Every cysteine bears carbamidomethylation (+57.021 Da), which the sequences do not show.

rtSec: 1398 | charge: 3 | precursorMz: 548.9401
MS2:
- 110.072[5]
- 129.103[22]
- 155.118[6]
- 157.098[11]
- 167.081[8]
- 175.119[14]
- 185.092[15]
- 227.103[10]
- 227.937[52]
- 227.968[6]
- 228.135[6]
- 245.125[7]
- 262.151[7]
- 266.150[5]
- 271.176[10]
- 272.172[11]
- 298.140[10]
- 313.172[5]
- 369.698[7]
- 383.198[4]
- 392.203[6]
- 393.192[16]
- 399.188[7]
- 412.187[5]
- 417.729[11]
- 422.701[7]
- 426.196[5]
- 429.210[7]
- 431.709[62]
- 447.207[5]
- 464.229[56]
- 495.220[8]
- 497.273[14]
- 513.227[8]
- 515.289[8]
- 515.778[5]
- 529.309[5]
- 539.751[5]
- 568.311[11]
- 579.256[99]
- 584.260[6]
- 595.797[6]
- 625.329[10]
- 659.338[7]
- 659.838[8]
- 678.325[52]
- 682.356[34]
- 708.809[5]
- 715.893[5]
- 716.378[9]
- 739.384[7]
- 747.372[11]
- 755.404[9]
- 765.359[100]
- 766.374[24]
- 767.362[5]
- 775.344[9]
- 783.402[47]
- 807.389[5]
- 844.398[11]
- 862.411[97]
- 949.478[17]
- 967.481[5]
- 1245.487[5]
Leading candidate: KAAPEAGGTPSVDAMSR
Assignment confidence: near certain, 99%
Mods: none | Elemental formula: C67H113N21O25S | Precursor error: +2.9 ppm | Bonds covered: 13 of 16 | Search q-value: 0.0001 | Source protein: Coronin (Coro1a, G5BRC3) | Location: 416-432
Peak labels:
- 765.359: y7
- 579.256: y5
- 862.411: y8
- 431.709: y8 2+
- 464.229: y4
- 678.325: y6
- 783.402: b9
- 682.356: b8
- 766.374: b9-NH3
- 949.478: b11-H2O
- 393.192: y3
- 185.092: int(PS)
- 497.273: b5
- 175.119: y1
- 157.098: int(PS-CO)
- 568.311: b6
- 844.398: y8-H2O
- 298.140: int(APE)
- 227.103: int(PE)
- 271.176: b3
- 625.329: b7
- 755.404: a9
- 167.081: int(PS-H2O)
- 422.701: y8-H2O 2+
- 245.125: y2-NH3
- 399.188: int(PSVD)
- 262.151: y2
- 392.203: b9 2+
- 313.172: b7 2+
- 412.187: int(PEAGG)
- 967.481: b11
- 447.207: y4-NH3
- 383.198: b9-H2O 2+

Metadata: Species listed for the study: Mus musculus and Heterocephalus glaber. Recorded for this sample: extract: in-gel tryptic digest. Peptides were generated by digestion with trypsin. Mass spectrometer Orbitrap Exploris 480, fragmentation HCD.